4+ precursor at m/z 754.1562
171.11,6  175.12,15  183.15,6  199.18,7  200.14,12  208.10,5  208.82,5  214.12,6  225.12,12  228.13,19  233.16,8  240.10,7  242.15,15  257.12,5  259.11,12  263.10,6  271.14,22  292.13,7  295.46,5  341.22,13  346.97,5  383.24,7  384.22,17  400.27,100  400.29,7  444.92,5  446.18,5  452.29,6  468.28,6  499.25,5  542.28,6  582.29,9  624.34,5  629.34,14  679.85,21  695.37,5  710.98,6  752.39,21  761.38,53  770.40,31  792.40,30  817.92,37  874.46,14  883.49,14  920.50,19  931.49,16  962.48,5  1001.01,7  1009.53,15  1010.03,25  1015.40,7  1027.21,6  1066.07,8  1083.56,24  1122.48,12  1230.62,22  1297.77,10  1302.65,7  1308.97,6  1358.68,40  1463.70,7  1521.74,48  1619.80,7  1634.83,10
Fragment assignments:
y1 +R: 175.12
y3 +PK: 400.27
y5 +ND: 629.34
y6 +Y: 792.40
y7 +K: 920.50
y8 +Y: 1083.56
y8(2+): 542.28
y9 +F: 1230.62
y11 +GA: 1358.68
y11(2+): 679.85
y12 +Y: 1521.74
y12(2+): 761.38
y13 +I: 1634.83
y13(2+): 817.92
y14(2+) +L: 874.46
y15(2+) +N: 931.49
y17(2+) +GV: 1009.53
y18(2+) +L: 1066.07
b2 +LQ: 242.15
b4 +QE: 499.25
b7 +TLG: 770.40
b8 +I: 883.49
y3-NH3: 383.24
y17-NH3(2+): 1001.01
b2-NH3: 225.12
b5-H2O: 582.29
b6-H2O: 695.37
b7-H2O: 752.39
int. LG: 171.11
int. NL-CO: 200.14
int. VN: 214.12
int. NL: 228.13
int. QQ: 257.12
int. GVN: 271.14
int. YGA: 292.13
int. NLI: 341.22
int. LGVN: 384.22
y17(2+) 13C: 1010.03
Best match: LQQETLGILGVNLIYGAFYKYNDPKR (confident, 99%)
Molecular formula: C140H217N35O39; Theoretical neutral mass: 3012.6073 Da; Share of listed intensity explained: 81%; Cleavages seen: 17 of 25; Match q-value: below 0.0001; Organism: Flavobacterium johnsoniae; Order not shown by the fragments: L1-Q2, Q3-E4, T5-G7, G10-V11, G16-A17, N22-D23, P24-K25

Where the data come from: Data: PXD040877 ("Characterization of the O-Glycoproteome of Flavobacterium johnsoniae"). This one is from Flavobacterium johnsoniae UW101. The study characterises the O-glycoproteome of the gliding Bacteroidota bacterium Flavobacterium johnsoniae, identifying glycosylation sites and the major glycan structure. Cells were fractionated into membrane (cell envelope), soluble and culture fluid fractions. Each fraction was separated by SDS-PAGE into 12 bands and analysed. Sample conditions: strain: UW101; extract: SDS-PAGE gel bands, trypsin digest. Enzymatic digestion was performed using trypsin. Measured on Orbitrap Fusion Lumos.